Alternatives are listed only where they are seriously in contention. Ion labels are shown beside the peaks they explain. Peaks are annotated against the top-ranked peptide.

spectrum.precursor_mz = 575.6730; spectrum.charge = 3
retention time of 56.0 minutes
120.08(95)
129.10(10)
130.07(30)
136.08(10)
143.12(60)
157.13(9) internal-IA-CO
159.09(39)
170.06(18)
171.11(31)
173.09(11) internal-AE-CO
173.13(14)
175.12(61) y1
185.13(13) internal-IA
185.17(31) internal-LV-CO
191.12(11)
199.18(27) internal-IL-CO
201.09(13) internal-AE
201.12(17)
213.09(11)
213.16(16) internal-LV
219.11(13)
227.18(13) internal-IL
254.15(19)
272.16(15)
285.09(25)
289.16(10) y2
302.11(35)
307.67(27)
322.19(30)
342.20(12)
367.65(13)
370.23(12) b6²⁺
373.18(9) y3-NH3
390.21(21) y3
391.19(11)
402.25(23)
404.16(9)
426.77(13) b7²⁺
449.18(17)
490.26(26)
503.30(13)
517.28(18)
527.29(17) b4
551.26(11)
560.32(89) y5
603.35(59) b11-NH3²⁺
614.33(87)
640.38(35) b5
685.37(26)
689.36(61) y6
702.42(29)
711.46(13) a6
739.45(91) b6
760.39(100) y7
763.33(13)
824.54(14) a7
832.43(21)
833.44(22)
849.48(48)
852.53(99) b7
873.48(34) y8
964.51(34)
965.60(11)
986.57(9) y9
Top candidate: ERQILVLIAEGLTNR
Confidence: confident
Molecular formula: C75H133N23O23
Monoisotopic mass: 1723.9945 Da
Mass error: +1.6 ppm
Intensity explained: 48%
Bond coverage: 10 of 14
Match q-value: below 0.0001
Protein's organism: Frankia alni
Observed mass: 1723.997 Da
Residues the ladder does not order: E1-I4, G11-L12
Probable co-eluting peptide: GLTVAFATEFAPDNIR (3+), giving b2 171.11, b3 272.16, y3 402.25, y4 517.28, y5 614.33, y6 685.37, y7 832.43

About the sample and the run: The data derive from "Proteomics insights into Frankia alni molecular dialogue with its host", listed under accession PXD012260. Organism of origin: Frankia alni ACN14a. The digest was prepared with trypsin. Instrument = Q Exactive.